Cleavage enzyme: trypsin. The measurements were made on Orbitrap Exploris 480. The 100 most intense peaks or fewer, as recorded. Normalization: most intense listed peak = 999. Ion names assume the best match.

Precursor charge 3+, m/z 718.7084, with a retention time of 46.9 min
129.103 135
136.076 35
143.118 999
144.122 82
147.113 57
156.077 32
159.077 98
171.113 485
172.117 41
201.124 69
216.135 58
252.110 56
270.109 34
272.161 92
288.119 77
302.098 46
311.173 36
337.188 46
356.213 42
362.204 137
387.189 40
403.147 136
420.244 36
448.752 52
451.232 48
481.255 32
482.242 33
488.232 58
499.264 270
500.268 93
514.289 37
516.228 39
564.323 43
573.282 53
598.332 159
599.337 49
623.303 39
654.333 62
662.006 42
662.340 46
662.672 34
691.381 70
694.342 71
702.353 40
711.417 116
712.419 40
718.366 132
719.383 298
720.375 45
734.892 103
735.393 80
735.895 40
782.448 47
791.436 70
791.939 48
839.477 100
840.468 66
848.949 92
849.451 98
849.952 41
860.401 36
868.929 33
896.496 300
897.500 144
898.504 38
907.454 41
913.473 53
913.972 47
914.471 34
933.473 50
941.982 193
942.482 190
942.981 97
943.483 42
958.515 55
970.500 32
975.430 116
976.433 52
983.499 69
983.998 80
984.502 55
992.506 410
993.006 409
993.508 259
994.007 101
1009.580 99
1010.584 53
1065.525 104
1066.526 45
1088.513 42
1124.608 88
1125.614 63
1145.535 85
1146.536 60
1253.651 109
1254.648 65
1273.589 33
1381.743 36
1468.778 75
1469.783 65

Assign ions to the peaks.
* 147.11 = y1
* 362.20 = y3
* 499.26 = y4
* 598.33 = y5
* 711.42 = y6
* 356.21 = y6^2
* 782.45 = y7
* 839.48 = y8
* 420.24 = y8^2
* 896.50 = y9
* 448.75 = y9^2
* 1009.58 = y10
* 1124.61 = y11
* 1253.65 = y12
* 1381.74 = y13
* 691.38 = y13^2
* 1468.78 = y14
* 734.89 = y14^2
* 791.44 = y15^2
* 848.95 = y16^2
* 913.47 = y17^2
* 941.98 = y18^2
* 992.51 = y19^2
* 662.01 = y19^3
* 171.11 = b2
* 272.16 = b3
* 451.23 = b9^2
* 1145.54 = b11
* 129.10 = y1-18
* 481.26 = y4-18
* 482.24 = y4-17
* 933.47 = y18-17^2
* 983.50 = y19-18^2
* 311.17 = b4-18
* 143.12 = a2
* 159.08 = int. TG
* 201.12 = int. VT
* 216.14 = int. SK
* 252.11 = int. HN
* 270.11 = int. TGE-18
* 288.12 = int. TGE
* 302.10 = int. GED
* 387.19 = int. VTGE
* 403.15 = int. TGED
* 144.12 = a2 isotope
* 172.12 = b2 isotope
* 500.27 = y4 isotope
* 599.34 = y5 isotope
* 662.34 = y19^3 isotope
* 662.67 = y19^3 2nd isotope
* 712.42 = y6 isotope
* 735.39 = y14^2 isotope
* 735.90 = y14^2 2nd isotope
* 791.94 = y15^2 isotope
* 849.45 = y16^2 isotope
* 849.95 = y16^2 2nd isotope
* 897.50 = y9 isotope
* 898.50 = y9 2nd isotope
* 913.97 = y17^2 isotope
* 914.47 = y17^2 2nd isotope
* 942.48 = y18^2 isotope
* 942.98 = y18^2 2nd isotope
* 943.48 = y18^2 3rd isotope
* 984.00 = y19-18^2 isotope
* 984.50 = y19-18^2 2nd isotope
* 993.01 = y19^2 isotope
* 993.51 = y19^2 2nd isotope
* 994.01 = y19^2 3rd isotope
* 1010.58 = y10 isotope
* 1125.61 = y11 isotope
* 1146.54 = b11 isotope
* 1254.65 = y12 isotope
* 1469.78 = y14 isotope

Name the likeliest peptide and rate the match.
AVTGEDISKEDLGGALVHNTK
ID confidence: 0.99
Alternative assignments: none found